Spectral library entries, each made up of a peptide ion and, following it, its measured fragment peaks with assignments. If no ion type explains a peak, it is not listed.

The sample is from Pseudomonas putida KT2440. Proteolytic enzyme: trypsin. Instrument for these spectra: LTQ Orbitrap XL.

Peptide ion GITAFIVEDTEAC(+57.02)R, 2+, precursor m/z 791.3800
1. 120.08,15 = imm F
2. 143.12,10 = a2
3. 171.11,4 = b2
4. 175.12,13 = y1
5. 254.15,25 = b3-H2O
6. 272.16,14 = b3
7. 325.19,27 = b4-H2O
8. 343.20,10 = b4
9. 490.27,10 = b5
10. 535.23,8 = y4
11. 636.28,15 = y5
12. 751.30,15 = y6
13. 880.35,48 = y7
14. 979.41,100 = y8
15. 1092.49,50 = y9
16. 1239.56,32 = y10
Confidence in the match: 0.99

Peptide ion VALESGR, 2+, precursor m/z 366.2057
1. 72.08,100 = imm V
2. 86.10,35 = imm L/I
3. 143.12,39 = a2
4. 171.11,28 = b2
5. 175.12,9 = y1
6. 281.15,1 = y5++
7. 319.17,16 = y3
8. 448.21,19 = y4
9. 561.30,38 = y5
10. 632.34,22 = y6
Confidence in the match: 0.98